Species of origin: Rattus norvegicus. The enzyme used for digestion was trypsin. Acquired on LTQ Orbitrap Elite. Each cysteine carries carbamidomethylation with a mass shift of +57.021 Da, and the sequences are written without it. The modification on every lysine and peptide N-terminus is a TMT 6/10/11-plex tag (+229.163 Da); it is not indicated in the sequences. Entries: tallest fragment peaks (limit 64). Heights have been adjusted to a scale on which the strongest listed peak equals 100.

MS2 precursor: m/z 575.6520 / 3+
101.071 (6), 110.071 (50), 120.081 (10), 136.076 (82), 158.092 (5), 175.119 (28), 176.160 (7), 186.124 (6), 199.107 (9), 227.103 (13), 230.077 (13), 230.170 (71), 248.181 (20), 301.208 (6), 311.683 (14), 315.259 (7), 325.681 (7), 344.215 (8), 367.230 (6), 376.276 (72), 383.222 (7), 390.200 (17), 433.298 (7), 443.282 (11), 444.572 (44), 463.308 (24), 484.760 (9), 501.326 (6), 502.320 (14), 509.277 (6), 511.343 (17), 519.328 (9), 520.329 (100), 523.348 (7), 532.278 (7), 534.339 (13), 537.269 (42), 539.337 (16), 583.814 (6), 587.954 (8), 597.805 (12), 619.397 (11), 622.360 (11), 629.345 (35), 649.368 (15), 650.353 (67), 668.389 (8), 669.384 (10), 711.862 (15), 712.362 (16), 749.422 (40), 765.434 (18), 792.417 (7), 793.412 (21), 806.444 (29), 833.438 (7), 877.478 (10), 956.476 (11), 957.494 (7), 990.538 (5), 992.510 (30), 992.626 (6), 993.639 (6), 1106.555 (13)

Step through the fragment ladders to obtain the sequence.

For the precursor at m/z 575.6520 in charge state 3+, the neutral mass is 1723.934 Da.

In the y series, reading runs from the C-terminus and begins at water plus a proton (19.018):
y1 376.276: +357.258 = K(+229.16)
y2 463.308: +87.032 = S
y3 520.329: +57.021 = G
y4 619.397: +99.068 = V
Between the last y ion and the whole peptide (MH+): 1105.54 = a gap that this step does not resolve

We read the b series from the N-terminus, starting from a proton (1.007):
b1 390.200: +389.193 = C(+57.02) with the terminal +229.16
b2 537.269: +147.069 = F
b3 650.353: +113.084 = L/I
b4 749.422: +99.069 = V
b5 806.444: +57.022 = G
b6 877.478: +71.034 = A
b7 992.510: +115.032 = D
b8 1106.555: +114.045 = N

matched_peptide = CFIVGADNVGSK; calculated_mass = 1723.933 Da. The steps do not tell L from I, so the letters chosen there are not shown by the ladders.

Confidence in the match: almost certain
Assigned peaks: 120.081 [imm. F], 230.077 [int. DN], 230.170 [intact tag], 376.276 [y(1)], 390.200 [b(1)], 463.308 [y(2)], 502.320 [y(3)-H2O], 509.277 [a(2)], 520.329 [y(3)], 537.269 [b(2)], 619.397 [y(4)], 622.360 [a(3)], 650.353 [b(3)], 749.422 [b(4)], 806.444 [b(5)], 877.478 [b(6)], 992.510 [b(7)], 1106.555 [b(8)]